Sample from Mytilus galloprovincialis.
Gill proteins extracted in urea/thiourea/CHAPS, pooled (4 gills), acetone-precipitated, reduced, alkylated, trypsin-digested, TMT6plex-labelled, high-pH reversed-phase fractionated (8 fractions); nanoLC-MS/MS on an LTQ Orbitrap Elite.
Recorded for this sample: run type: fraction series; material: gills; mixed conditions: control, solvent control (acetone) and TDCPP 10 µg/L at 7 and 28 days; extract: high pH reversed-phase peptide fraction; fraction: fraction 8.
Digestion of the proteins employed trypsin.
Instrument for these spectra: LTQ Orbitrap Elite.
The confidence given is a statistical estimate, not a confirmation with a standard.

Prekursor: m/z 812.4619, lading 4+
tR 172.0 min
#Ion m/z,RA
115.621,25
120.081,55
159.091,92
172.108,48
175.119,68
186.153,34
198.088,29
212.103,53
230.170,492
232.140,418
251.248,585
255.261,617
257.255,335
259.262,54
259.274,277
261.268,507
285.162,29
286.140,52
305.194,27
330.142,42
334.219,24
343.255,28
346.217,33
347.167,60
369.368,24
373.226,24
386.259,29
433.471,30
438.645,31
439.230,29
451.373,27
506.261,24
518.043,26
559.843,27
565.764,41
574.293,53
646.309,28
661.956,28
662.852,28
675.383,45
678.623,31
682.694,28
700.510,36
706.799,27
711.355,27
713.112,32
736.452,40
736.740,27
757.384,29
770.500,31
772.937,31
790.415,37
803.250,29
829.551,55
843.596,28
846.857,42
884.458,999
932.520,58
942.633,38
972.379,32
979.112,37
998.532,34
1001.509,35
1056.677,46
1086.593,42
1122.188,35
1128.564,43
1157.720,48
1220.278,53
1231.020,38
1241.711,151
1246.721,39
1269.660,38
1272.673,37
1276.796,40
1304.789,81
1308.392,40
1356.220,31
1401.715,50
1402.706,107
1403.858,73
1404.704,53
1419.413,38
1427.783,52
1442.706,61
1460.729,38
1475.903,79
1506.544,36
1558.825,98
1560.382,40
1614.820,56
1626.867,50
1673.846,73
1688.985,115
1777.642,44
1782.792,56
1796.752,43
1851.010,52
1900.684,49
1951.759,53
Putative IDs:
  [TMT6plex]-LK[TMT6plex]ELGGTFVAVDMWK[TMT6plex]PNVQVDGR, probability 99%
Chemical formula: C139[13C]12H243N34[15N]3O39S
Mass error: -0.6 ppm
Share of listed intensity explained: 40%
Backbone bonds with an ion: 17 of 22
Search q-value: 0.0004
Measured neutral mass: 3245.818 Da
Residues the ladder does not order: A10-V11, P16-V18, Q19-V20
Peak labels: imm(F) (120.081) | imm(W) (159.091) | y1 (175.119) | intact tag (230.170) | y2 (232.140) | internal AVD (286.140) | y3-NH3 (330.142) | b1 (343.255) | y3 (347.167) | internal PNVQ (439.230) | y5 (574.293) | internal MWK[TMT6plex] (675.383) | b2 (700.510) | b3 (829.551) | y8 (884.458) | b4 (942.633) | b6 (1056.677) | b7 (1157.720) | y9 (1241.711) | a8 (1276.796) | b8 (1304.789) | b9 (1403.858) | y10 (1427.783) | y11 (1558.825) | y12 (1673.846) | b12 (1688.985)